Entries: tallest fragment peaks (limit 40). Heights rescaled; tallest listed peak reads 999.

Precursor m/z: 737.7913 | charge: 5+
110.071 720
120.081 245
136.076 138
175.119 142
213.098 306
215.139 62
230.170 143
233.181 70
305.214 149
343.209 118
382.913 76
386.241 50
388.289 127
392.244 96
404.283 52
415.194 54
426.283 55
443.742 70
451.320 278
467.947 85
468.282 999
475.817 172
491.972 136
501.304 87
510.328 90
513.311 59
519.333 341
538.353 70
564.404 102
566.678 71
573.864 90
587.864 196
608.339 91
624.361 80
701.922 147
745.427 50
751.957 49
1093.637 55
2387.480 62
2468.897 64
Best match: (tmtpro)-NK(tmtpro)VSHIDVITAEMAK(tmtpro)DFVEDDTTHG (0.90)
Chemical formula: C142[13C]21H261N35[15N]6O52S
Calculated monoisotopic mass: 3683.9287 Da
Matched intensity: 62%
Bonds covered: 8 of 24
Protein: Structural maintenance of chromosomes protein 3 (SMC3, Q9UQE7)
Taxon: Homo sapiens
Order not shown by the fragments: N1-K2, I6-D7, I9-D21, H24-G25
Matched peaks:
110.071 720 imm(H)
120.081 245 imm(F)
136.076 138 ?
175.119 142 ?
213.098 306 y2
215.139 62 internal IT
230.170 143 ?
233.181 70 ?
305.214 149 whole tag
343.209 118 ?
382.913 76 ?
386.241 50 ?
388.289 127 ?
392.244 96 b5 3+
404.283 52 ?
415.194 54 y4
426.283 55 b2 2+
443.742 70 ?
451.320 278 ?
467.947 85 ?
468.282 999 b7 3+
475.817 172 b3 2+
491.972 136 ?
501.304 87 b8 3+
510.328 90 b4-H2O 2+
513.311 59 ?
519.333 341 b4 2+
538.353 70 ?
564.404 102 ?
566.678 71 ?
573.864 90 ?
587.864 196 b5 2+
608.339 91 ?
624.361 80 ?
701.922 147 b7 2+
745.427 50 ?
751.957 49 ?
1093.637 55 ?
2387.480 62 ?
2468.897 64 ?

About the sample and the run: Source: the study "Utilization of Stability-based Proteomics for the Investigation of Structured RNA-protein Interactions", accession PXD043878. Sample species: Homo sapiens. Sample conditions: strain: LNCaP; material: nuclear lysate. Peptides were generated by digestion with trypsin. Measured on Orbitrap Exploris 480 (HCD).